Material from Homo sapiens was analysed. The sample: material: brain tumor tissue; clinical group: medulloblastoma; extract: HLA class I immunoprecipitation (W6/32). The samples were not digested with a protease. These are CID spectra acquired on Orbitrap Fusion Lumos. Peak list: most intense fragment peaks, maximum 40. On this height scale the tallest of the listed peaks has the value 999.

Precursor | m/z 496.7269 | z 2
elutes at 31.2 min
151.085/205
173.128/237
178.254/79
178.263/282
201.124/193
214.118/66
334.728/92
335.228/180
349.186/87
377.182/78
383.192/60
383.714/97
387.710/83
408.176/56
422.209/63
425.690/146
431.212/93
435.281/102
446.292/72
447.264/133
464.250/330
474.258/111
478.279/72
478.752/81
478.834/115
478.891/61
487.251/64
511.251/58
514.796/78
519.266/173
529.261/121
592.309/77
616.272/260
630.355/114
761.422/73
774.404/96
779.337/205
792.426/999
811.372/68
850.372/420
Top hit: AAAYAHPEY, 99%
Modified residues: none
Theoretical neutral mass: 991.4399 Da
Error: -0.7 ppm
Bond coverage: 5 of 8
Observed mass: 991.439 Da
Residues the ladder does not order: A5-H6, P7-E8
Labelled peaks: 214.118 (b3) | 349.186 (a4) | 377.182 (b4) | 408.176 (y3) | 425.690 (y7(2+)) | 616.272 (y5) | 779.337 (y6) | 811.372 (b8) | 850.372 (y7)
Likely also present: AESLQPKGY [z=2] - 464.250 (y4) | 529.261 (b5) | 592.309 (y5) | 792.426 (y7)